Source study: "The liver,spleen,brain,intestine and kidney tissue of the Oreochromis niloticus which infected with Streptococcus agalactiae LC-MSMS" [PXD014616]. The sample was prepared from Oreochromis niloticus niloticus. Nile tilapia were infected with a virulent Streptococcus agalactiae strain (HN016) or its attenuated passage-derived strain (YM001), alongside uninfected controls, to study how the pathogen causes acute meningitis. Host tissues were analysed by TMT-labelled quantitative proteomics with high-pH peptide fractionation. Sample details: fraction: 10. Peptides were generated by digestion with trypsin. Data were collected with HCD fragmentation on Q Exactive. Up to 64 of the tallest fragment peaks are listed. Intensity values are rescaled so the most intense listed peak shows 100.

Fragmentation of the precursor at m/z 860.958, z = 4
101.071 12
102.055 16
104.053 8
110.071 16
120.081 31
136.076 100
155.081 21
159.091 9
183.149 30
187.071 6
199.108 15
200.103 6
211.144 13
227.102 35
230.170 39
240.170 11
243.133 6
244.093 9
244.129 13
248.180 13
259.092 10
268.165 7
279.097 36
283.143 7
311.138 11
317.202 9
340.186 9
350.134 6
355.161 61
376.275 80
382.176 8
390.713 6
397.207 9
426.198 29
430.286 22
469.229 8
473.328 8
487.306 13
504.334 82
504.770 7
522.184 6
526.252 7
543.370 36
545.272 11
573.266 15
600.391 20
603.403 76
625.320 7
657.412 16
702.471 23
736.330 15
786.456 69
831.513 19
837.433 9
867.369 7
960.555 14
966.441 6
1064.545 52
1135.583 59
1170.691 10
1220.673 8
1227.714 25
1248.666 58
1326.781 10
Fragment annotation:
m/z 101.071: imm Q
m/z 102.055: imm E
m/z 104.053: imm M
m/z 120.081: imm F
m/z 136.076: imm Y
m/z 155.081: internal GP
m/z 183.149: internal LP-CO
m/z 187.071: internal GE
m/z 199.108: internal PE-CO
m/z 200.103: internal QA
m/z 211.144: internal LP
m/z 227.102: internal PE
m/z 230.170: tag ion
m/z 243.133: internal IE
m/z 244.093: internal GGE
m/z 259.092: internal EE
m/z 268.165: internal GPI
m/z 279.097: internal YD
m/z 283.143: internal FY-CO
m/z 311.138: internal FY
m/z 317.202: b1
m/z 340.186: internal LPE
m/z 350.134: internal GEY
m/z 355.161: internal PEQ
m/z 376.275: y1
m/z 382.176: internal AFY
m/z 397.207: internal DALP
m/z 426.198: internal PEQA
m/z 430.286: b2
m/z 469.229: internal PIEE
m/z 487.306: y2-NH3
m/z 504.334: y2
m/z 543.370: b3
m/z 573.266: internal PEQAF
m/z 600.391: b4
m/z 603.403: y3
m/z 657.412: b5
m/z 702.471: y4
m/z 736.330: internal PEQAFY
m/z 786.456: b6
m/z 831.513: y5
m/z 960.555: y6
m/z 1064.545: b8
m/z 1135.583: b9
m/z 1170.691: y8
m/z 1220.673: a10
m/z 1227.714: y9
m/z 1248.666: b10
m/z 1326.781: y10
Shortlist:
* [TMT6plex]-SILGGEYDALPEQAFYMVGPIEEVVQK[TMT6plex] (confidence 0.99)